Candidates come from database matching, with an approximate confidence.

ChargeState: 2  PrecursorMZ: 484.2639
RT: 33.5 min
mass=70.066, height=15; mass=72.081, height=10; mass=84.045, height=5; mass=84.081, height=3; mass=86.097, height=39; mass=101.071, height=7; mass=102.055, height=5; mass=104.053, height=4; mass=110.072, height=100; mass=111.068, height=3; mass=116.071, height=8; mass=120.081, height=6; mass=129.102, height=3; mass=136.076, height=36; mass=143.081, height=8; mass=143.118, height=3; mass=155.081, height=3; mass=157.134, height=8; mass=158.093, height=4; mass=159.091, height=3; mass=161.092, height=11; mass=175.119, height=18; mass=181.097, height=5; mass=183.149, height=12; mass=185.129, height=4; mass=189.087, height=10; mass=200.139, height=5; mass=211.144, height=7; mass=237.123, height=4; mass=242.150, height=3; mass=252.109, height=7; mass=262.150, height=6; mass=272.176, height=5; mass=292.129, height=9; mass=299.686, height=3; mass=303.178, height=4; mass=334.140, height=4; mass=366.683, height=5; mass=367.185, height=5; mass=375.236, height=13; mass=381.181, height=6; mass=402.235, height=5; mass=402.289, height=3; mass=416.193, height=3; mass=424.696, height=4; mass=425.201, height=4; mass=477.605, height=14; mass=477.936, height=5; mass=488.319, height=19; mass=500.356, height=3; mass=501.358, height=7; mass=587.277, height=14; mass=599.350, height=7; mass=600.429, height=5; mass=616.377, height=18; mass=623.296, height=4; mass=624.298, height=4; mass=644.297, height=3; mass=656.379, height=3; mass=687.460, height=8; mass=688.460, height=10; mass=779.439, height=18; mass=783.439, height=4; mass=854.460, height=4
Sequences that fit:
1. STYQILSR (prob. 99%)
Chemical formula: C42H70N12O14
Mass error: -0.2 ppm
Backbone bonds with an ion: 6 of 7
Source protein: Probable sugar-binding periplasmic protein (Pden_2472, A1B4W5)
Location: 369-376
Neutral mass: 966.513 Da
Residues whose order the peaks leave open: S1-T2
Marked peaks:
mass=70.066, height=15 = unknown; mass=72.081, height=10 = unknown; mass=84.045, height=5 = Imm-Q-NH3; mass=84.081, height=3 = unknown; mass=86.097, height=39 = Imm-L/I; mass=101.071, height=7 = Imm-Q; mass=102.055, height=5 = unknown; mass=104.053, height=4 = unknown; mass=110.072, height=100 = unknown; mass=111.068, height=3 = unknown; mass=116.071, height=8 = unknown; mass=120.081, height=6 = unknown; mass=129.102, height=3 = unknown; mass=136.076, height=36 = Imm-Y; mass=143.081, height=8 = unknown; mass=143.118, height=3 = unknown; mass=155.081, height=3 = unknown; mass=157.134, height=8 = unknown; mass=158.093, height=4 = y1-NH3; mass=159.091, height=3 = unknown; mass=161.092, height=11 = a2; mass=175.119, height=18 = y1; mass=181.097, height=5 = unknown; mass=183.149, height=12 = unknown; mass=185.129, height=4 = unknown; mass=189.087, height=10 = b2; mass=200.139, height=5 = unknown; mass=211.144, height=7 = unknown; mass=237.123, height=4 = unknown; mass=242.150, height=3 = unknown; mass=252.109, height=7 = unknown; mass=262.150, height=6 = y2; mass=272.176, height=5 = unknown; mass=292.129, height=9 = unknown; mass=299.686, height=3 = y5-H2O++; mass=303.178, height=4 = unknown; mass=334.140, height=4 = b3-H2O; mass=366.683, height=5 = unknown; mass=367.185, height=5 = unknown; mass=375.236, height=13 = y3; mass=381.181, height=6 = unknown; mass=402.235, height=5 = unknown; mass=402.289, height=3 = unknown; mass=416.193, height=3 = unknown; mass=424.696, height=4 = unknown; mass=425.201, height=4 = unknown; mass=477.605, height=14 = unknown; mass=477.936, height=5 = unknown; mass=488.319, height=19 = y4; mass=500.356, height=3 = unknown; mass=501.358, height=7 = unknown; mass=587.277, height=14 = unknown; mass=599.350, height=7 = y5-NH3; mass=600.429, height=5 = unknown; mass=616.377, height=18 = y5; mass=623.296, height=4 = unknown; mass=624.298, height=4 = unknown; mass=644.297, height=3 = unknown; mass=656.379, height=3 = unknown; mass=687.460, height=8 = unknown; mass=688.460, height=10 = unknown; mass=779.439, height=18 = y6; mass=783.439, height=4 = unknown; mass=854.460, height=4 = unknown

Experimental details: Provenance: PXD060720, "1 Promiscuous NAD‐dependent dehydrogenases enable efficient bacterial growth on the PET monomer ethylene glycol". Taxon: Paracoccus denitrificans SD1. The proteins were cleaved with trypsin. Fragmentation by HCD; spectra measured on Orbitrap Exploris 480.